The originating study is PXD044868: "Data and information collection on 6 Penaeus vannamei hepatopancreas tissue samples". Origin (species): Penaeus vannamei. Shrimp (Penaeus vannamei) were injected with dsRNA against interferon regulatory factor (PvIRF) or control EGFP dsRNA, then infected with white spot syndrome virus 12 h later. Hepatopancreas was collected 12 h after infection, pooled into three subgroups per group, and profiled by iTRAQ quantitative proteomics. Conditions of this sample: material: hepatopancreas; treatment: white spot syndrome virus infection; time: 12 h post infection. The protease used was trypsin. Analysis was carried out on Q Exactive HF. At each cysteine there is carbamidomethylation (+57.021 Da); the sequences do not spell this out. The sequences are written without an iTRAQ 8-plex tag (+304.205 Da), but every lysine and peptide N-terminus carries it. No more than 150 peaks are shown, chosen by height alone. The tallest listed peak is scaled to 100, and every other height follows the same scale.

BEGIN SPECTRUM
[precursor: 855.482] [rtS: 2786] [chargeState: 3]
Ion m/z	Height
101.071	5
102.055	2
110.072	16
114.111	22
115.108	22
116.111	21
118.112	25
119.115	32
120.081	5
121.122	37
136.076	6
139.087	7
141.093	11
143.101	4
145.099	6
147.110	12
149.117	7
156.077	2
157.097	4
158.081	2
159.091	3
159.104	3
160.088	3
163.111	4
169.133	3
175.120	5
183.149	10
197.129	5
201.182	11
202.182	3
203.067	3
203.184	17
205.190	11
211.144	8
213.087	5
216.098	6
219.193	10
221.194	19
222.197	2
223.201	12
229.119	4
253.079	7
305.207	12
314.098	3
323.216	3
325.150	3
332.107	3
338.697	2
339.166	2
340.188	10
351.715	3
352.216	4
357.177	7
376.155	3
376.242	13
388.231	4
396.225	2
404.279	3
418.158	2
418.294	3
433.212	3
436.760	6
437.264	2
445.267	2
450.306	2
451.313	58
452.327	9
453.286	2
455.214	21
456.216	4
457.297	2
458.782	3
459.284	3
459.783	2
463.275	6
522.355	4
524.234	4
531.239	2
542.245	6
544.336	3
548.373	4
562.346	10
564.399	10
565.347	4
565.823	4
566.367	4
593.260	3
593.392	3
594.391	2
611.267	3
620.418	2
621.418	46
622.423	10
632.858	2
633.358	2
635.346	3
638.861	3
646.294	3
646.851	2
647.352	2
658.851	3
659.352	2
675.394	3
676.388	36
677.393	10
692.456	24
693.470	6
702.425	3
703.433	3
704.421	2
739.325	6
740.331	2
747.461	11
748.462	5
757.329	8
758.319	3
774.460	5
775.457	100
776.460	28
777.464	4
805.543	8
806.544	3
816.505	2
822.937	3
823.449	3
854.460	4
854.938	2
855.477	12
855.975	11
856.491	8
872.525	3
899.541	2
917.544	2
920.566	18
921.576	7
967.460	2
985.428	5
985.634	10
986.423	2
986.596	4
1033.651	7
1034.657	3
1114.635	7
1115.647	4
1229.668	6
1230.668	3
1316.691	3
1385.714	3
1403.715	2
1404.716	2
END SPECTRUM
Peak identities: 451.313 is y1, 564.399 is y2, 621.418 is y3, 692.456 is y4, 805.543 is y5, 920.566 is y6, 1033.651 is y7, 463.275 is b2, 562.346 is b3, 676.388 is b4, 775.457 is b5, 1114.635 is b8, 1229.668 is b9, 1316.691 is b10, 1403.715 is b11, 445.267 is b2-H2O, 544.336 is b3-H2O, 1385.714 is b11-H2O, 747.461 is a5, 855.477 is precursor³⁺, 169.133 is int VP-CO, 183.149 is int PI-CO, 197.129 is int VP, 203.067 is int DS, 211.144 is int PI, 216.098 is int SQ, 229.119 is int ID, 314.098 is int EDS-H2O, 332.107 is int EDS, 357.177 is int QID, 455.214 is int PIED, 542.245 is int PIEDS, 101.071 is imm(Q), 102.055 is imm(E), 114.111 is reporter, 115.108 is reporter, 116.111 is reporter, 118.112 is reporter, 119.115 is reporter, 121.122 is reporter, 456.216 is int PIED 13C, 622.423 is y3 13C, 677.393 is b4 13C, 748.462 is a5 13C, 776.460 is b5 13C, 777.464 is b5 13C2, 806.544 is y5 13C, 921.576 is y6 13C, 1034.657 is y7 13C, 1115.647 is b8 13C, 1230.668 is b9 13C, 1404.716 is b11 13C
Likeliest peptide: ASVNVPIEDSSQIDLAGIK [confident, 99%]
Modifications: only the fixed ones; Formula: C98[13C]14H190N28[15N]2O37; Calculated mass: 2563.4319 Da; Bonds covered: 15 of 18; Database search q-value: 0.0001; Protein match: MAM domain-containing protein (C7M84_021446, A0A423S9J4); Protein positions: 21-39; Organism: Penaeus vannamei; Order taken from the database: A1-S2, P6-E8